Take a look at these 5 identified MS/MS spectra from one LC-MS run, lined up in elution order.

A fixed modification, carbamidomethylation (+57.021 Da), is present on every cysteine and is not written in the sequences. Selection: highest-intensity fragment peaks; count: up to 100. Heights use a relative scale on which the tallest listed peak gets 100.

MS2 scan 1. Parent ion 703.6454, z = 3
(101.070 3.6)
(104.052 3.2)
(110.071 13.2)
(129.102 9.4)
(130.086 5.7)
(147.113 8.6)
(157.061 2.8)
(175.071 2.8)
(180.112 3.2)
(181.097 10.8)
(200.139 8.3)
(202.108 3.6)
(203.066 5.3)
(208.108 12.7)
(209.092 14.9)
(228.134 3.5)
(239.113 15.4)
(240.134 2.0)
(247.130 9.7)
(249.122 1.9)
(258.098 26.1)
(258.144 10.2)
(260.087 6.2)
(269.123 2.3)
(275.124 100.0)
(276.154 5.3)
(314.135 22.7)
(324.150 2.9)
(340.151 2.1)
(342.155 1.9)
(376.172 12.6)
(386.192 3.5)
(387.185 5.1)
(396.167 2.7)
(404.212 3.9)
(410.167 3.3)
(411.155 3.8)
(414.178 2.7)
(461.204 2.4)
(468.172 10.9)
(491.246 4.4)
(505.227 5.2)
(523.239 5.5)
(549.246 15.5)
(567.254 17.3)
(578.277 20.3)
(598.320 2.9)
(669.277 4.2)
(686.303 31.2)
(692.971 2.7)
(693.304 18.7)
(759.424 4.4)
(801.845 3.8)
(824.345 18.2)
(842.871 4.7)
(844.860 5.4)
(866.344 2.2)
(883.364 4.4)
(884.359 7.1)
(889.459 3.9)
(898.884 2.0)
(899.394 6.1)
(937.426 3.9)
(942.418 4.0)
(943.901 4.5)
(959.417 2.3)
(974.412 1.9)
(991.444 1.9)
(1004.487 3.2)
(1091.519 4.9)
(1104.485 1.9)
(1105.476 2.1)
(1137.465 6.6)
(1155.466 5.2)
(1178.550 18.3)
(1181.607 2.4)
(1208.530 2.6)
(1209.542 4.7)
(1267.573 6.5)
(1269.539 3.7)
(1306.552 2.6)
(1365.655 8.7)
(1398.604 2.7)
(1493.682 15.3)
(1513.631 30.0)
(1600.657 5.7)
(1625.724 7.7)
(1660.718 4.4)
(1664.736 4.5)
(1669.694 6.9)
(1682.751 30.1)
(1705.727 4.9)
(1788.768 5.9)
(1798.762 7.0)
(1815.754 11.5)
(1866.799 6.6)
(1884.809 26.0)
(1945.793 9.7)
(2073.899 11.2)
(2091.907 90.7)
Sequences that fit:
- QPSDGMERPSSLMDSSQEK	0.99
Peaks accounted for:
101.070: a1
104.052: M immonium
129.102: y1-H2O
130.086: y1-NH3
147.113: y1
208.108: b2-H2O
209.092: b2-NH3
258.144: y2-H2O
260.087: int. SDG
276.154: y2
387.185: y3-NH3
404.212: y3
410.167: b4-H2O
411.155: b4-NH3
468.172: b5-NH3
491.246: y4
578.277: y5
693.304: y6
824.345: y7
844.860: b16-NH3 2+
883.364: b8-H2O
884.359: b8-NH3
898.884: y16 2+
937.426: y8
942.418: y17 2+
1155.466: b11-NH3
1208.530: y11
1267.573: b12-H2O
1398.604: b13-H2O
1493.682: y13
1513.631: b14-H2O
1600.657: b15-H2O
1664.736: y15-NH3
1705.727: b16
1815.754: b17-H2O
1866.799: y17-NH3
1945.793: b18-NH3

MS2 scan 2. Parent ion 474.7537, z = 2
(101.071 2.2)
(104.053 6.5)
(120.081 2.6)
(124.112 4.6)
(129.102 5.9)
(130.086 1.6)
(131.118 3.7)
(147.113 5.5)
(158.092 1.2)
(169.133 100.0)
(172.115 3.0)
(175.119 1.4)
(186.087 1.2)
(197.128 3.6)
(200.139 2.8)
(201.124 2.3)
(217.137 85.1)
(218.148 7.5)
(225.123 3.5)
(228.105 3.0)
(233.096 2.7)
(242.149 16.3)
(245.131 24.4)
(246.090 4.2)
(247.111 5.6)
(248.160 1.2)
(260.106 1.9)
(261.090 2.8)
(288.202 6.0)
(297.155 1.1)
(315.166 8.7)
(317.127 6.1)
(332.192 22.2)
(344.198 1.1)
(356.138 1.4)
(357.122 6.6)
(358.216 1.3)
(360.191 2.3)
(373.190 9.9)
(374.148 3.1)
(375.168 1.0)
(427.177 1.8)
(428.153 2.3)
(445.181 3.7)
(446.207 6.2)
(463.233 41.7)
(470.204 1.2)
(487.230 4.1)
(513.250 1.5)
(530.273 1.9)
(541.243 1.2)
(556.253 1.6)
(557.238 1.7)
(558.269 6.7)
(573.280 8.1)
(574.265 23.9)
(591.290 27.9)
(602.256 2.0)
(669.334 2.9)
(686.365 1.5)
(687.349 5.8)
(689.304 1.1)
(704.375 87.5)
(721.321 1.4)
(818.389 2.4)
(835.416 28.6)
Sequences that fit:
- LMLQMNAK	0.99
Peaks accounted for:
101.071: Q immonium
104.053: M immonium
129.102: y1-H2O
130.086: y1-NH3
147.113: y1
158.092: int. NA-CO
186.087: int. NA
200.139: y2-H2O
201.124: y2-NH3
217.137: a2
218.148: y2
242.149: int. LQ
245.131: b2
246.090: int. MN
260.106: int. QM
315.166: y3-NH3
317.127: int. MNA
332.192: y3
358.216: b3
373.190: int. MLQ
374.148: int. QMN
446.207: y4-NH3
463.233: y4
487.230: int. LQMN
574.265: y5-NH3
591.290: y5
687.349: y6-NH3
704.375: y6
818.389: y7-NH3
835.416: y7

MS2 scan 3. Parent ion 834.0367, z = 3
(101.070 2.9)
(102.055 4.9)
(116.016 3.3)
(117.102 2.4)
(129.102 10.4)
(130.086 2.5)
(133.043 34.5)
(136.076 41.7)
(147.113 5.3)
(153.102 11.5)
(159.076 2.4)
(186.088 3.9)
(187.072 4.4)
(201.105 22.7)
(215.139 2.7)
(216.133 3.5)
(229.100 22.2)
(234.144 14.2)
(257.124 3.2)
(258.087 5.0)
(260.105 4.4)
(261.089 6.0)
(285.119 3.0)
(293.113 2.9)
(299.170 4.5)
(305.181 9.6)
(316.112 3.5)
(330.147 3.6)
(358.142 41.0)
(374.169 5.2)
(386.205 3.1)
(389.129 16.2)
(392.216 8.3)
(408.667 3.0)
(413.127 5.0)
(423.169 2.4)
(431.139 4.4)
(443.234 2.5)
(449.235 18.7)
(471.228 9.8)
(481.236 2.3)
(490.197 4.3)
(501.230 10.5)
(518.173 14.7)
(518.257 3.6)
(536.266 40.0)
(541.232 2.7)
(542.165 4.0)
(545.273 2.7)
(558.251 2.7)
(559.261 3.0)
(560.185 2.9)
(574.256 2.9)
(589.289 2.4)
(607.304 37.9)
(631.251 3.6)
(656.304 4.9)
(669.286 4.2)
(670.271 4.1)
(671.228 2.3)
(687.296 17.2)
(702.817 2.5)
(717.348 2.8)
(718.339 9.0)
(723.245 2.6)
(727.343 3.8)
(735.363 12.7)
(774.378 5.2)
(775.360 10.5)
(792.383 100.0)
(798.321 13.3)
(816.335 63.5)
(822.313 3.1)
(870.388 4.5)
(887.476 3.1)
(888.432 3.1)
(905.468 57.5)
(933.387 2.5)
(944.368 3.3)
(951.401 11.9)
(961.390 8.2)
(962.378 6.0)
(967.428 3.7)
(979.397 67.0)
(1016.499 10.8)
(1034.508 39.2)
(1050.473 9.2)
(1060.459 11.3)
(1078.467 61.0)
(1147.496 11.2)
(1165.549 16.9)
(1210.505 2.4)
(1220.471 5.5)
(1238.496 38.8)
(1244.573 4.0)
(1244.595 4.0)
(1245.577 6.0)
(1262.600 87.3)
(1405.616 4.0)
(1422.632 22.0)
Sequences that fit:
- KQEDGEEYVCPMELGQASGSASK	0.98
Peaks accounted for:
101.070: Q immonium
102.055: E immonium
129.102: y1-H2O
130.086: y1-NH3
133.043: C(cam) immonium
136.076: Y immonium
147.113: y1
159.076: int. AS
186.088: int. GQ
187.072: int. GE
201.105: int. PM-CO
216.133: y2-H2O
229.100: int. PM
234.144: y2
257.124: int. GQA
260.105: int. VC
261.089: int. ME
293.113: int. EY
299.170: int. LGQ
305.181: y3
316.112: int. GEE
358.142: int. PME
386.205: b3
389.129: int. CPM
392.216: y4
408.667: b7 2+
423.169: int. YVC
431.139: int. EDGE
449.235: y5
471.228: int. PMEL
501.230: b4
518.173: int. CPME
518.257: y6-H2O
536.266: y6
558.251: b5
589.289: y7-H2O
607.304: y7
656.304: int. PMELGQ
669.286: b6-H2O
670.271: b6-NH3
687.296: b6
702.817: y14-H2O 2+
717.348: y8-H2O
718.339: y8-NH3
735.363: y8
774.378: y9-H2O
775.360: y9-NH3
792.383: y9
798.321: b13 2+
816.335: b7
905.468: y10
951.401: a8
961.390: b8-H2O
962.378: b8-NH3
979.397: b8
1016.499: y11-H2O
1034.508: y11
1050.473: a9
1060.459: b9-H2O
1078.467: b9
1165.549: y12
1210.505: a10
1238.496: b10
1244.595: y13-H2O
1245.577: y13-NH3
1262.600: y13
1405.616: y14-NH3
1422.632: y14

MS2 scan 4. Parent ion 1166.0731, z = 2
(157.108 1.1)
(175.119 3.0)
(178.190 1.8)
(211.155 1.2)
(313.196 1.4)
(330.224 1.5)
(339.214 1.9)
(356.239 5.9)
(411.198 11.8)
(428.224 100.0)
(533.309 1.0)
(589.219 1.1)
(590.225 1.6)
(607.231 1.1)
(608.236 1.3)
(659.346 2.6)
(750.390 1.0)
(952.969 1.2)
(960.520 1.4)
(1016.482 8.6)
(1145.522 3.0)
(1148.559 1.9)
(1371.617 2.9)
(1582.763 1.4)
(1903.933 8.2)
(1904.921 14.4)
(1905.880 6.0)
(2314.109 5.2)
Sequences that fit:
- RVGDPPQPLPEEPMEVQGAER	0.90
Peaks accounted for:
157.108: y1-H2O
175.119: y1
313.196: b3
411.198: b4-NH3
428.224: b4
533.309: int. PPQPL
659.346: y6
750.390: b7
960.520: b9
1016.482: y9
1145.522: y10
1371.617: y12
1903.933: y17
1904.921: y17 isotope

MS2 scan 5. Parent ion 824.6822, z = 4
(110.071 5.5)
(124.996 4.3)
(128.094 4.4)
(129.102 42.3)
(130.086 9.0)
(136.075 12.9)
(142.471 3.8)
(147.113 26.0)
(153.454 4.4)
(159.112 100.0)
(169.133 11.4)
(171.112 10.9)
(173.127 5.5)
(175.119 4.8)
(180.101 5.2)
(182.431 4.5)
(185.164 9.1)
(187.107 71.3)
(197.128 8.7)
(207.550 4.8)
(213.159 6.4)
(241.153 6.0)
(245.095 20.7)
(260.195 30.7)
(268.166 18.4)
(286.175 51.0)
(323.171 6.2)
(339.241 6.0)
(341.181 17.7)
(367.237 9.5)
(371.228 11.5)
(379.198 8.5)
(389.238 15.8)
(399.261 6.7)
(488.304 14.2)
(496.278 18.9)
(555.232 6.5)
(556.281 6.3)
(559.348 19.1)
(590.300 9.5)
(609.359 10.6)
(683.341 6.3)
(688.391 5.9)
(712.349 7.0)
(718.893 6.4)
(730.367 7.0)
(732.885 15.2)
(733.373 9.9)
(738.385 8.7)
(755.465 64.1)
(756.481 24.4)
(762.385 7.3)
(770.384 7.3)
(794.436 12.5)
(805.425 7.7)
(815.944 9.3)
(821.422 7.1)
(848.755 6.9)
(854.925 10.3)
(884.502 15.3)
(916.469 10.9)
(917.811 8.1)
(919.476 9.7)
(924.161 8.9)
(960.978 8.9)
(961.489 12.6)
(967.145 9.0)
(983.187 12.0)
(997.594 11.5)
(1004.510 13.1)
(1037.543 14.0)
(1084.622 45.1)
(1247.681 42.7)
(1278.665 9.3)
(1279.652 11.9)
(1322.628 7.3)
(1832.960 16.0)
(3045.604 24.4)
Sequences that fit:
- SVVLM[Oxidation]SHLGRPDGVPM[Oxidation]PDKYSLEPVAVELK	0.98
Peaks accounted for:
110.071: H immonium
129.102: y1-H2O
130.086: y1-NH3
136.075: Y immonium
147.113: y1
159.112: a2
169.133: int. VP-CO
171.112: int. LG
185.164: int. VL-CO
187.107: b2
197.128: int. VP
213.159: int. VL
245.095: int. PM[Oxidation]
260.195: y2
268.166: b3-H2O
286.175: b3
341.181: int. PDK
371.228: y3-H2O
379.198: int. KYS
389.238: y3
399.261: b4
488.304: y4
496.278: int. PVAVE
559.348: y5
609.359: int. PVAVEL
683.341: b13 2+
688.391: y12 2+
732.885: b14 2+
755.465: y7
770.384: b7
794.436: y14 2+
854.925: b16 2+
884.502: y8
916.469: y16 2+
960.978: b18 2+
997.594: y9
1084.622: y10
1247.681: y11
3045.604: y28-CH4SO

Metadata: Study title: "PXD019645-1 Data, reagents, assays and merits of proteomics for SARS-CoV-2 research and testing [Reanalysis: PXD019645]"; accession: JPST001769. Proteolytic enzyme: trypsin. Recorded on Orbitrap Fusion Lumos.